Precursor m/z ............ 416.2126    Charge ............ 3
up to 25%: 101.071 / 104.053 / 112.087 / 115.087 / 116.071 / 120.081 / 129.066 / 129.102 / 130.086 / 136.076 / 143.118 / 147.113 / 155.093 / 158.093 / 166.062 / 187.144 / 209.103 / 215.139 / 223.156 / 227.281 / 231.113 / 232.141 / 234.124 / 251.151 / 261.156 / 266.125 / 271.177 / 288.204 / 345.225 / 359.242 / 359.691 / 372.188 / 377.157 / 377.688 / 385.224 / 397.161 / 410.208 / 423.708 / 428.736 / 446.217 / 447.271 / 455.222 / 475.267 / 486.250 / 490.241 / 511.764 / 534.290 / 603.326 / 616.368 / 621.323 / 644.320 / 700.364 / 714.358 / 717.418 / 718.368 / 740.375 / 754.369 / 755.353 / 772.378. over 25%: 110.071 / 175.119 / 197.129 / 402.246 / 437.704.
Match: QFDRPEDLAR, probable
PTMs: none | Molecular formula: C53H83N17O18 | Theoretical neutral mass: 1245.6102 Da | Precursor mass error: +4.6 ppm | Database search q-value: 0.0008 | Neutral mass: 1245.616 Da | Order not shown by the fragments: Q1-F2, E6-D7, L8-A9
Explained peaks:
- a1, 101.071
- imm R-NH3, 112.087
- imm F, 120.081
- y1-NH3, 158.093
- y1, 175.119
- y3, 359.242
- precursor-H2O+++, 410.208
- y7++, 428.736
- y8++, 486.250
- b5, 644.320
- y6, 700.364
- b6-H2O, 755.353

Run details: Protein cleavage by trypsin. Fragmentation used: HCD.